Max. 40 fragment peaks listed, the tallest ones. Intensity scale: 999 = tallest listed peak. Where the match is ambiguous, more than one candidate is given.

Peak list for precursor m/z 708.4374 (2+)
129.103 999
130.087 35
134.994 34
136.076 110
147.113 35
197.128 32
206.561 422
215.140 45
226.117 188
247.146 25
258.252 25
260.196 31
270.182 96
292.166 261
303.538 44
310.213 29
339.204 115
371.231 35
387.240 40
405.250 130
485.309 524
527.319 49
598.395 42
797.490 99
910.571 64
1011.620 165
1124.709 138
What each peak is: {"y1-H2O": 129.103, "y1-NH3": 130.087, "imm(Y)": 136.076, "y1": 147.113, "int IT-H2O": 197.128, "int IT": 215.140, "int PQ": 226.117, "y2": 260.196, "b2": 292.166, "int QLP": 339.204, "y3-NH3": 371.231, "b3-H2O": 387.240, "b3": 405.250, "y4": 485.309, "y5": 598.395, "y7": 797.490, "y8": 910.571, "y9": 1011.620, "y10": 1124.709}
Match: YKITLAQLPQIK
Estimated confidence: 99%
Other candidates: -
Formula: C67H114N16O17 | Monoisotopic mass: 1414.8548 Da | Matched intensity: 81% | From protein: DNA-directed RNA polymerase subunit Rpo5 (rpo5, Q8U0M2) | Precursor neutral mass: 1414.860 Da

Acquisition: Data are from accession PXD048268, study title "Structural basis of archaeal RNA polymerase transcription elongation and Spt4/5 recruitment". Derived from Pyrococcus furiosus. The sample: material: His-tag affinity eluate from cell lysate; genotype: His-tagged rpoD (RNA polymerase subunit D); treatment: pulldown bait: His-tagged RNA polymerase; time: 12 hours growth; medium: half-strength SME with yeast extract, peptone, pyruvate; setting: 95 °C, anaerobic. Proteins were subjected to digestion with trypsin. The mass spectrometer was Q Exactive HF.